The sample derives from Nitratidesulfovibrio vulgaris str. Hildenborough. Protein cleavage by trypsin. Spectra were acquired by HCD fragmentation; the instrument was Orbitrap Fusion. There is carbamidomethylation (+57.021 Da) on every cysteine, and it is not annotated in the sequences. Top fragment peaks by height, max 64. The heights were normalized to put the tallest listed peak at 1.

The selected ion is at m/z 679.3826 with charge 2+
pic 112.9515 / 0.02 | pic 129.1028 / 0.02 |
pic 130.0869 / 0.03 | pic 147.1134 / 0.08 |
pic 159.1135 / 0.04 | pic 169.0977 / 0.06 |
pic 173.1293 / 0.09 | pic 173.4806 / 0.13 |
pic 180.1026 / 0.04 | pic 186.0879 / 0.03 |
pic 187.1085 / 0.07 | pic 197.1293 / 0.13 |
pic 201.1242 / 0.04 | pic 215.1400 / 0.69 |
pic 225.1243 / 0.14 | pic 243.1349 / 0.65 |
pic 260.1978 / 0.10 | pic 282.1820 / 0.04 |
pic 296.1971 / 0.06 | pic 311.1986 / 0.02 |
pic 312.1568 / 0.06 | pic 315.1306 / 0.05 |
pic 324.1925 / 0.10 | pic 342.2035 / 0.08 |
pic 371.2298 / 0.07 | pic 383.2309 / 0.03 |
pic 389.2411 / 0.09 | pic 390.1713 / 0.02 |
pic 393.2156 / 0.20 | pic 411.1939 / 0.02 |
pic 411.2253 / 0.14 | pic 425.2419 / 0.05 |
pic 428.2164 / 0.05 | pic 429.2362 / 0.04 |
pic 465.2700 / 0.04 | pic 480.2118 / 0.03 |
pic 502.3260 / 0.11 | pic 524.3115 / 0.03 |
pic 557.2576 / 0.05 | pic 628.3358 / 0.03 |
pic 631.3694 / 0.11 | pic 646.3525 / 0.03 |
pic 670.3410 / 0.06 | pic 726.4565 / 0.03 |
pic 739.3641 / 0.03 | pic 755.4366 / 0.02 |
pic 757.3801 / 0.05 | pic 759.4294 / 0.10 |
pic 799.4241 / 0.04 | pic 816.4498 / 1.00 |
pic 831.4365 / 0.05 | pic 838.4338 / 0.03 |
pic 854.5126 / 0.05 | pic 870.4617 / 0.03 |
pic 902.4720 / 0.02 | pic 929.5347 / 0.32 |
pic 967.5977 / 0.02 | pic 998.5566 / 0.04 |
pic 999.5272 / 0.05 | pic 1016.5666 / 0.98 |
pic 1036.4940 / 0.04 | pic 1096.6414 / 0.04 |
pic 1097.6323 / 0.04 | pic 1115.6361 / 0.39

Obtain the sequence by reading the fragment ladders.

In neutral form, the 2+ precursor at m/z 679.3826 has a mass of 1356.751 Da.

y ions in order from the C-terminus, measured from water plus a proton (19.018):
y1 147.1134: +128.0956 = K
y2 260.1978: +113.0844 = L/I
y3 389.2411: +129.0433 = E
y4 502.3260: +113.0849 = L/I
y5 631.3694: +129.0434 = E
y6 759.4294: +128.0600 = Q
y7 816.4498: +57.0204 = G
y8 929.5347: +113.0849 = L/I
y9 1016.5666: +87.0319 = S
y10 1115.6361: +99.0695 = V
What is left from the last y ion to MH+: 242.12 = possibly E + L/I, or K + N

b series, N-terminal end first, starting from the mass of a proton (1.007):
b2 243.1349: +242.1276 = possibly E + L/I, or K + N
b3 342.2035: +99.0686 = V
b4 429.2362: +87.0327 = S

From these steps alone: [gap 242.1276]VSLGQELELK. L is written for L/I.

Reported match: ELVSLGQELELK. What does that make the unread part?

The gap of 242.1276 is EL, calculated 242.127.
The peptide's calculated mass is 1356.750 Da.

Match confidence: almost certain, 99%
Interpreted peaks: 129.1028 = y1-18 | 130.0869 = y1-17 | 147.1134 = y1 | 159.1135 = VS-28 internal | 169.0977 = VS-18 internal | 173.1293 = SL-28 internal | 186.0879 = GQ internal | 187.1085 = VS internal | 201.1242 = SL internal | 215.1400 = a2 | 225.1243 = b2-18 | 243.1349 = b2 | 260.1978 = y2 | 315.1306 = GQE internal | 324.1925 = b3-18 | 342.2035 = b3 | 371.2298 = y3-18 | 389.2411 = y3 | 411.2253 = b4-18 | 428.2164 = LGQE internal | 429.2362 = b4 | 465.2700 = y8^2+ | 502.3260 = y4 | 524.3115 = b5-18 | 631.3694 = y5 | 759.4294 = y6 | 799.4241 = y7-17 | 816.4498 = y7 | 838.4338 = b8-18 | 929.5347 = y8 | 998.5566 = y9-18 | 1016.5666 = y9 | 1097.6323 = y10-18 | 1115.6361 = y10